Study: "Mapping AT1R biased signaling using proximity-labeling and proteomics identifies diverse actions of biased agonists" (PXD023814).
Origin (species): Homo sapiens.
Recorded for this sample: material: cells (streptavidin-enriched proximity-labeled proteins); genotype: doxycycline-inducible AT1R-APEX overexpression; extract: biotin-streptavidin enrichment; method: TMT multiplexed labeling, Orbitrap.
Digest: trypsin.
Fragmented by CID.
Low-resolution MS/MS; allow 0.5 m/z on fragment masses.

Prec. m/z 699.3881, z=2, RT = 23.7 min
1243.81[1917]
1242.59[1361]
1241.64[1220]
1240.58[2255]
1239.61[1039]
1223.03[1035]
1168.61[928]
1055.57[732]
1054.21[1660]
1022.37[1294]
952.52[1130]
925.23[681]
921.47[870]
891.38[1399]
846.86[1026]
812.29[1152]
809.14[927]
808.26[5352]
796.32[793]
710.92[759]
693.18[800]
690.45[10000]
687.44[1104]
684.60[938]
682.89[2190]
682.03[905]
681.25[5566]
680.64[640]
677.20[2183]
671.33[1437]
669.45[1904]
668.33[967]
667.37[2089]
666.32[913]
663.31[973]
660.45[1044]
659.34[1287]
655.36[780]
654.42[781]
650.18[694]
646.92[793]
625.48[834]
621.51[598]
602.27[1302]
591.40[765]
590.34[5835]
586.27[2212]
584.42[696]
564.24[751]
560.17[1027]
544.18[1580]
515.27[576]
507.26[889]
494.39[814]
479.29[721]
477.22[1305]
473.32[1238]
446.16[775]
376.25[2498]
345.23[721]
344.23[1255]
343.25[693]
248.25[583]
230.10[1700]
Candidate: (+229.16)-NYGEDLTK(+229.16) 99%
Modifications: a TMT 6/10/11-plex tag on the N-terminus and a TMT 6/10/11-plex tag on K8; Precursor mass error: +0.9 ppm; Intensity explained: 37%; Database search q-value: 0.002; Protein match: Reticulocalbin-1 (RCN1, Q15293); Order not fixed by the main ion series: N1-Y2
Interpreted peaks:
344.23,b1 or y4-H2O(2+)
376.25,y1
446.16,y6(2+)
477.22,y2
479.29,a2
507.26,b2
564.24,b3
590.34,y3
591.40,y3 iso1
690.45,parent-H2O(2+)
693.18,b4
808.26,b5
809.14,b5 iso1
891.38,y6
921.47,b6
1022.37,b7